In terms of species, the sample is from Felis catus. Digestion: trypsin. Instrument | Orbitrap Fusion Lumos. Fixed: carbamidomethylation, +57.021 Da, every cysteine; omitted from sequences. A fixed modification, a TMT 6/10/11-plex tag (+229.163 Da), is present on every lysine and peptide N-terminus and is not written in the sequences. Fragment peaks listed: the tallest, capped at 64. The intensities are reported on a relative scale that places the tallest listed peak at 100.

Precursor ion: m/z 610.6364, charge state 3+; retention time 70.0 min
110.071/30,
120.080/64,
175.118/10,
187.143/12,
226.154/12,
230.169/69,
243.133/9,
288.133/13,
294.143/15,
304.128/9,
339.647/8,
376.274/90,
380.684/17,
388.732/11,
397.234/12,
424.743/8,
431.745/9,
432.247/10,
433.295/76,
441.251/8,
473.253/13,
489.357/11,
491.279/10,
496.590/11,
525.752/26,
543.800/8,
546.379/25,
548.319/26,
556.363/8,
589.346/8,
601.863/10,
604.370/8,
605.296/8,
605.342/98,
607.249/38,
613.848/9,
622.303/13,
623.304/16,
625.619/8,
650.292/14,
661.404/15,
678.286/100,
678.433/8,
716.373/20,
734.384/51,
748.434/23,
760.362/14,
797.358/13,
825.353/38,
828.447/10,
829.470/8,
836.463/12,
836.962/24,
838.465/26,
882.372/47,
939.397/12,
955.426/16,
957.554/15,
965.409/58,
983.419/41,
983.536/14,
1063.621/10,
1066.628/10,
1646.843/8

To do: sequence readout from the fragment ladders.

The precursor appears at m/z 610.6364 with charge 3+; its neutral mass is 1828.887 Da.

Beginning at water plus a proton (19.018), read the y ions from the C-terminus:
y1 376.274: +357.256 = K(+229.16)
y2 433.295: +57.021 = G
y3 548.319: +115.024 = D
y4 605.342: +57.023 = G
y5 734.384: +129.042 = E
From the end of the y ladder to the whole peptide (MH+): 1095.51 = a stretch of undetermined residues

From the N-terminus, the b series, with one proton (1.007) as its origin:
b ion 607.249: +606.242 = a stretch of undetermined residues
b ion 678.286: +71.037 = A
b ion 825.353: +147.067 = F
b ion 882.372: +57.019 = G
b ion 983.419: +101.047 = T

b 983.419 plus y 734.384 differs from the neutral mass plus two protons by 113.10 = L/I

From these steps alone: <606.242>AFGTLEGDGK. Mass does not tell L from I, so L stands for either.

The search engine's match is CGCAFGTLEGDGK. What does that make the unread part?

606.242 Da is [+229.1629]-C[+57.0215]GC[+57.0215], whose residues add up to 606.246.
Calculated mass 1828.885 Da; observed 1828.887 Da.

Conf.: 99%
Identified fragments: 120.080 (imm F) | 230.169 (whole tag) | 243.133 (LE internal) | 376.274 (y1+) | 433.295 (y2+) | 548.319 (y3+) | 605.342 (y4+) | 607.249 (b3+) | 650.292 (a4+) | 678.286 (b4+) | 716.373 (y5-H2O+) | 734.384 (y5+) | 797.358 (a5+) | 825.353 (b5+) | 882.372 (b6+) | 955.426 (a7+) | 965.409 (b7-H2O+) | 983.419 (b7+)